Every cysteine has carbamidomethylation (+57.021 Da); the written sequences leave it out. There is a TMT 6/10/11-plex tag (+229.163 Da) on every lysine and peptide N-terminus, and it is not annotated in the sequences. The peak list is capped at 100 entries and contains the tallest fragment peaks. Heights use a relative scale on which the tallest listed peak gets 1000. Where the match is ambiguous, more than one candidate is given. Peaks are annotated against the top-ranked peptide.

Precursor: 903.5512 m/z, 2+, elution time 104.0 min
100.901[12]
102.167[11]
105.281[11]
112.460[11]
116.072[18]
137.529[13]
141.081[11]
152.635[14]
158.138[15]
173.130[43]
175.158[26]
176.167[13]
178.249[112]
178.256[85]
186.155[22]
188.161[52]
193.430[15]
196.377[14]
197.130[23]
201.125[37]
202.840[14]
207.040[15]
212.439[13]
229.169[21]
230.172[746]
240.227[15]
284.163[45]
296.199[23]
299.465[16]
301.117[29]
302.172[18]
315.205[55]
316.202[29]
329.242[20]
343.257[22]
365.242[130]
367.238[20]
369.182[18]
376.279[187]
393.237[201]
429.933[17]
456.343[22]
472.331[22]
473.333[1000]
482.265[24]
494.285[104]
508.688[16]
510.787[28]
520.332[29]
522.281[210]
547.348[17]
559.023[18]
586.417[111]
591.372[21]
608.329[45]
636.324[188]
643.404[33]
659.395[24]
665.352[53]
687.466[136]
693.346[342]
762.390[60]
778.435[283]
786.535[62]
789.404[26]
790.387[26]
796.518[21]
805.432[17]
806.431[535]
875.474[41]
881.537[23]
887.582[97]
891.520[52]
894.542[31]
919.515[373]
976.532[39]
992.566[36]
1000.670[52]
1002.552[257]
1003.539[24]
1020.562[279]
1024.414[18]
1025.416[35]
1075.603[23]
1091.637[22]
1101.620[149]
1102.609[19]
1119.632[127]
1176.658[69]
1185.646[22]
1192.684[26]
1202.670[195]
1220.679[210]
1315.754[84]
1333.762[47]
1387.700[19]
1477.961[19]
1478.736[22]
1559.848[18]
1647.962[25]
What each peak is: int(TV-CO) (173.130); int(TV) (201.125); cleaved tag (230.172); int(TVT-H2O) (284.163); int(ENG) (301.117); int(TVT) (302.172); a1 (365.242); y1 (376.279); b1 (393.237); y2 (473.333); a2 (494.285); b2 (522.281); y3 (586.417); a3 (608.329); b3 (636.324); a4 (665.352); y4 (687.466); b4 (693.346); a5 (778.435); y5 (786.535); b5-NH3 (789.404); b5 (806.431); y6 (887.582); a6 (891.520); precursor-H2O²⁺ (894.542); b6 (919.515); a7 (992.566); y7 (1000.670); b7-H2O (1002.552); b7-NH3 (1003.539); b7 (1020.562); a8 (1091.637); b8-H2O (1101.620); b8-NH3 (1102.609); b8 (1119.632); a9 (1192.684); b9-H2O (1202.670); b9 (1220.679); b10-H2O (1315.754); b10 (1333.762)
Leading candidate: YENGLLTVTLPK 99%
Mods: only the fixed ones
Formula: C78[13C]8H142N16[15N]2O23
Calculated mass: 1805.0704 Da
Explained intensity: 81%
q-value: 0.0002
From protein: Heat shock protein Hsp20 (Dhaf_1695, B8FPS7)
Location: 126-137
Species: Desulfitobacterium hafniense
Stretches of unproven order: none

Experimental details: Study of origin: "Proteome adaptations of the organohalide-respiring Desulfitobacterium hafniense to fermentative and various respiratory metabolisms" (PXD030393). Organism of origin: Desulfitobacterium hafniense DCB-2. Experimental condition: strain: DCB-2; material: cells; extract: OFF-Gel peptide fraction; fraction: 07. The digesting enzyme was trypsin. Acquisition details: instrument Orbitrap Fusion Lumos, fragmentation HCD.